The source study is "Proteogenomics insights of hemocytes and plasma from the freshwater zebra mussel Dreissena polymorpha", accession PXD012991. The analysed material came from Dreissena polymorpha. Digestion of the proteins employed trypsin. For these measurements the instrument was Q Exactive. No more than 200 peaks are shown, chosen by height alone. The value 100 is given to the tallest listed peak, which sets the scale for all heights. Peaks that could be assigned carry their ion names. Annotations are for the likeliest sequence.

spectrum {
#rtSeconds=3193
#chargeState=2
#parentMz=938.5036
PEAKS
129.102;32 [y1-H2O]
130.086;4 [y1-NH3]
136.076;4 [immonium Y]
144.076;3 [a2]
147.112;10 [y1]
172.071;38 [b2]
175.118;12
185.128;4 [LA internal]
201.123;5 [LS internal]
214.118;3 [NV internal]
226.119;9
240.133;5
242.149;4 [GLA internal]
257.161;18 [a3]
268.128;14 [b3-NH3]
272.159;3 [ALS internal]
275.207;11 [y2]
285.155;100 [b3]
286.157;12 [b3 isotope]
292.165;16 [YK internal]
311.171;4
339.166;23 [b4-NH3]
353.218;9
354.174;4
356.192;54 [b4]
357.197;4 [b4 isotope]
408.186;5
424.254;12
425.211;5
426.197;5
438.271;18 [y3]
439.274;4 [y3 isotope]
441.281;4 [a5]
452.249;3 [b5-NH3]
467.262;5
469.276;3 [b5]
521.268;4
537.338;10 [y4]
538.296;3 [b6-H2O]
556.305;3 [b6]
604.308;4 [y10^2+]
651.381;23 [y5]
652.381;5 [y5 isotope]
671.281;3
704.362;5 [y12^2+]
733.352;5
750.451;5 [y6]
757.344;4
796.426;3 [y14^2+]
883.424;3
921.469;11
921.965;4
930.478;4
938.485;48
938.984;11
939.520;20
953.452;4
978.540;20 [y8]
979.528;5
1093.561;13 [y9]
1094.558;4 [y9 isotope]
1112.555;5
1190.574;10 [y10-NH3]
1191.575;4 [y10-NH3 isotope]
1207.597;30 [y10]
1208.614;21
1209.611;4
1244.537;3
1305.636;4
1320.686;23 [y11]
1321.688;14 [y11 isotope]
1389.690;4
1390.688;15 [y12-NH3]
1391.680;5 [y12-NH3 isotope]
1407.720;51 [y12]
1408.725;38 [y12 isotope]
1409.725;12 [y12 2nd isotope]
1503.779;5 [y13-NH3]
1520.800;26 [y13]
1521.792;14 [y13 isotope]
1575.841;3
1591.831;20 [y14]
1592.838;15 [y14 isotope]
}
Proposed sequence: NGLALSLNDNNVNVYKK (prob. 0.99)
Elemental formula: C81H134N24O27 | Calculated monoisotopic mass: 1874.9850 Da | Precursor error: +4.1 ppm | Matched intensity: 76% | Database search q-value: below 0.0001 | Protein: Actin-related protein 2/3 complex subunit (DPMN_024500, A0A9D4RBN6) | Organism: Dreissena polymorpha | Precursor neutral mass: 1874.993 Da | Order taken from the database: N1-G2